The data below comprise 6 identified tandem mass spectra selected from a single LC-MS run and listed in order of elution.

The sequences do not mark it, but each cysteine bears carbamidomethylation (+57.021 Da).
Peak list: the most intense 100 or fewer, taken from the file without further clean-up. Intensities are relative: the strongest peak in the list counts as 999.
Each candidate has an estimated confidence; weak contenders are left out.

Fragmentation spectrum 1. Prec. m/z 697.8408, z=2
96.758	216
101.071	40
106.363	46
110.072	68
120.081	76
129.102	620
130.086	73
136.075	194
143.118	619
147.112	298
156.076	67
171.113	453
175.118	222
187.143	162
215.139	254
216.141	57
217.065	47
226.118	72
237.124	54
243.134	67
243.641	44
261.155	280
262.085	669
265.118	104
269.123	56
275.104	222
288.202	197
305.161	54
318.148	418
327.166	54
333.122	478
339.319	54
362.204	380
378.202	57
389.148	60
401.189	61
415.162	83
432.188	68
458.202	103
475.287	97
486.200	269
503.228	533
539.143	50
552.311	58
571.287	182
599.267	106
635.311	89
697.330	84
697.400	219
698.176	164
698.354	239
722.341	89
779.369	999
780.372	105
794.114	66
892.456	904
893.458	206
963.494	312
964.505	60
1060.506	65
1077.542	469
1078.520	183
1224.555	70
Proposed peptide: AVM(ox)NALGSCLTNK
Match probability: 99%
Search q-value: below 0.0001
Peak identities:
- 129.102: y1-H2O
- 130.086: y1-NH3
- 143.118: a2
- 147.112: y1
- 171.113: b2
- 187.143: internal-LT-CO
- 215.139: internal-LT
- 216.141: internal-LT isotope
- 261.155: y2
- 262.085: internal-M(ox)N
- 318.148: b3
- 333.122: internal-M(ox)NA
- 362.204: y3
- 415.162: b4-NH3
- 432.188: b4
- 475.287: y4
- 486.200: b5-NH3
- 503.228: b5
- 552.311: b6-CH4SO
- 635.311: y5
- 722.341: y6
- 779.369: y7
- 780.372: y7 isotope
- 892.456: y8
- 893.458: y8 isotope
- 963.494: y9
- 964.505: y9 isotope
- 1060.506: y10-NH3
- 1077.542: y10
- 1224.555: y11

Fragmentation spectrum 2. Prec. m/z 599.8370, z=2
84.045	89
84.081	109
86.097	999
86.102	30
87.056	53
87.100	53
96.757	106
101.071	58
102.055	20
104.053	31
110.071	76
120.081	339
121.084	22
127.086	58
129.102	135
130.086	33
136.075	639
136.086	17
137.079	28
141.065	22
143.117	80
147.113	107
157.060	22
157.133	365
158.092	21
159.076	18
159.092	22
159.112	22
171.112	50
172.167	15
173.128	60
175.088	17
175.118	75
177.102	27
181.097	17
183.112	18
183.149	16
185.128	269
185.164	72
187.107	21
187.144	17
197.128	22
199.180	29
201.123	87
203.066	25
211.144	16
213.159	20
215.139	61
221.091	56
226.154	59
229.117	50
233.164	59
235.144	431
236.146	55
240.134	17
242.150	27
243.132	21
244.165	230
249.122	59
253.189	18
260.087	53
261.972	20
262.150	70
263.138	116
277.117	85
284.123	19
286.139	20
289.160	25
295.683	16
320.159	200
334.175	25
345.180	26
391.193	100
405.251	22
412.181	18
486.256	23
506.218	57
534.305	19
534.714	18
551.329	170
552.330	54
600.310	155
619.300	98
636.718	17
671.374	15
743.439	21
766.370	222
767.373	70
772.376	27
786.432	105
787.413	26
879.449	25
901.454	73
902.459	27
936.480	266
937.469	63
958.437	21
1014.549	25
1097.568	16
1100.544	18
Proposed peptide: ALIDSVADGIPK
Match probability: 90%
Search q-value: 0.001
Peak identities:
- 84.081: Imm-K-NH3
- 86.097: Imm-L/I
- 87.100: Imm-L/I isotope
- 129.102: y1-H2O
- 130.086: y1-NH3
- 147.113: y1
- 157.133: a2
- 185.128: b2
- 226.154: y2-H2O
- 244.165: y2
- 286.139: internal-VAD
- 786.432: y8
- 901.454: y9
- 902.459: y9 isotope
- 1014.549: y10
Probably co-isolated: VYGLFLDESR, charge 2, m/z 599.81; its peaks: y1 175.118, y2 262.150, b2 263.138, b3 320.159, y3 391.193, y4 506.218, y5 619.300, y6 766.370, y7 879.449, y8 936.480, b8 937.469

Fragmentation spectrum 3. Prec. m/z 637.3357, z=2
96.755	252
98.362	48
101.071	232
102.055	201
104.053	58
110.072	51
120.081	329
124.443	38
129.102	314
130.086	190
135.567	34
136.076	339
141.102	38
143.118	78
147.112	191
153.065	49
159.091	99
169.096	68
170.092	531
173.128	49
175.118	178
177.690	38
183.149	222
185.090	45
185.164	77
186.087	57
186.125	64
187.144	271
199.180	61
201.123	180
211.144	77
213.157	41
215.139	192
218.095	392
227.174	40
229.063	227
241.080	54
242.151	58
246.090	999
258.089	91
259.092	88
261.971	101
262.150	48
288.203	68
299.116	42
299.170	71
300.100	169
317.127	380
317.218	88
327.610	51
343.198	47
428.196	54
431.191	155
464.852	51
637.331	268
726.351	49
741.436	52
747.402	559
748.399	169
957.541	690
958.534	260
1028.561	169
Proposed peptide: NMAPIPFADGLK
Match probability: 90%
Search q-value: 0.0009
Peak identities:
- 104.053: Imm-M
- 120.081: Imm-F
- 129.102: y1-H2O
- 130.086: y1-NH3
- 141.102: internal-AP-CO
- 147.112: y1
- 169.096: internal-AP
- 183.149: internal-PI-CO
- 211.144: internal-PI
- 218.095: a2
- 229.063: b2-NH3
- 246.090: b2
- 299.116: b3-H2O
- 300.100: b3-NH3
- 317.127: b3
- 317.218: y3
- 431.191: internal-PFAD
- 637.331: prec 2+
- 747.402: y7
- 748.399: y7 isotope
- 957.541: y9

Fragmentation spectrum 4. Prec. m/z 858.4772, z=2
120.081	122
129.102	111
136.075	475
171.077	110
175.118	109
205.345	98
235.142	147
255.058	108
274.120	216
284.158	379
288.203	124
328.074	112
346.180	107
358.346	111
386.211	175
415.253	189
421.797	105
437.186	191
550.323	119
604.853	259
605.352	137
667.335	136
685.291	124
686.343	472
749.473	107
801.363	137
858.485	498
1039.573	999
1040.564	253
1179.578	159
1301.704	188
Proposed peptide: TSLIYVPNPFVVPGGR
Match probability: 90%
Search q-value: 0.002
Peak identities:
- 120.081: Imm-F
- 136.075: Imm-Y
- 171.077: b2-H2O
- 175.118: y1
- 284.158: b3-H2O
- 386.211: y4
- 415.253: b4
- 1039.573: y10
- 1301.704: y12

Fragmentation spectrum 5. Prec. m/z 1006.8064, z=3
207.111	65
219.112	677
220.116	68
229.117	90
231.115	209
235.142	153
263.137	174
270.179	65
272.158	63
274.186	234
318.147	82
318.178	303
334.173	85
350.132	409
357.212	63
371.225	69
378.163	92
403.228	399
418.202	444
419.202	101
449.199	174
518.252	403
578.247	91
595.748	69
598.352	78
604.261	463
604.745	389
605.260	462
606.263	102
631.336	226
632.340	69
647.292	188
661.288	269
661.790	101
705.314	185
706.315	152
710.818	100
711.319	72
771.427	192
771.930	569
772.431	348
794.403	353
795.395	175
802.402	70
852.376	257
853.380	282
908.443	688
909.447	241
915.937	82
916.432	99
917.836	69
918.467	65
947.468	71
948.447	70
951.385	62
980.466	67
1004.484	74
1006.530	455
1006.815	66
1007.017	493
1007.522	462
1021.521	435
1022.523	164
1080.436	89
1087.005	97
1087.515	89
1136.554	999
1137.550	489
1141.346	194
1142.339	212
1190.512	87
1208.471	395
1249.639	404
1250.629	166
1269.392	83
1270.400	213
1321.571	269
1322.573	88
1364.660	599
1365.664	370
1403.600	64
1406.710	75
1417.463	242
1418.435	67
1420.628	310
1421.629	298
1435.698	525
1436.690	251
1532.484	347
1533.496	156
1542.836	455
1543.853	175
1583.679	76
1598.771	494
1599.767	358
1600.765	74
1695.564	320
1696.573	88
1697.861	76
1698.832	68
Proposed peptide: VMSTCDEKEQIVYADIDLNYLDEVR
Match probability: 99%
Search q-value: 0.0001
Peak identities:
- 229.117: internal-DI
- 231.115: b2
- 235.142: internal-VY-CO
- 263.137: internal-VY
- 274.186: y2
- 318.147: b3
- 334.173: internal-VYA
- 350.132: internal-YAD
- 403.228: y3
- 449.199: internal-VYAD
- 518.252: y4
- 595.748: b10-H2O 2+
- 604.745: b10 2+
- 631.336: y5
- 632.340: y5 isotope
- 661.288: b11 2+
- 661.790: b11 2+ isotope
- 710.818: b12 2+
- 711.319: b12 2+ isotope
- 794.403: y6
- 908.443: y7
- 909.447: y7 isotope
- 951.385: b8
- 1004.484: y8-NH3
- 1021.521: y8
- 1022.523: y8 isotope
- 1080.436: b9
- 1136.554: y9
- 1137.550: y9 isotope
- 1208.471: b10
- 1249.639: y10
- 1321.571: b11
- 1322.573: b11 isotope
- 1364.660: y11
- 1365.664: y11 isotope
- 1403.600: b12-NH3
- 1420.628: b12
- 1421.629: b12 isotope
- 1435.698: y12
- 1436.690: y12 isotope
- 1583.679: b13
- 1598.771: y13
- 1599.767: y13 isotope
- 1600.765: y13 2nd isotope

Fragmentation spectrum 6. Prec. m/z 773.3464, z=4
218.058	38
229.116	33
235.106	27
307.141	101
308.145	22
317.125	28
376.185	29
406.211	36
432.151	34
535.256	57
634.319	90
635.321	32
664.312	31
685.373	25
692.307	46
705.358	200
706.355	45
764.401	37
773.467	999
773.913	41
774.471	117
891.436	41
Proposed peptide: CGVDFLICEYFEHVEEATWAVEVCK
Match probability: 90%
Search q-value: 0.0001
Peak identities:
- 218.058: b2
- 229.116: internal-VE
- 307.141: y2
- 308.145: y2 isotope
- 317.125: b3
- 376.185: internal-DFL
- 406.211: y3
- 432.151: b4
- 535.256: y4
- 634.319: y5
- 635.321: y5 isotope
- 664.312: a6
- 692.307: b6
- 705.358: y6
- 706.355: y6 isotope
- 891.436: y7

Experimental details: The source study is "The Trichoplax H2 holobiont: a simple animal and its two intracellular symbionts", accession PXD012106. This sample is of Trichoplax sp. H2 origin. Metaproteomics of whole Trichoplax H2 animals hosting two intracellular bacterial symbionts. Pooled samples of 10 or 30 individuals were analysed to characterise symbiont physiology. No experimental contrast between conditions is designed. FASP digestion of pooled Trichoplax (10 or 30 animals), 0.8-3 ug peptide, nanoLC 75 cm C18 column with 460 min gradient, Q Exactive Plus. Sample details: material: whole animals. Enzyme: trypsin. Fragmentation by HCD.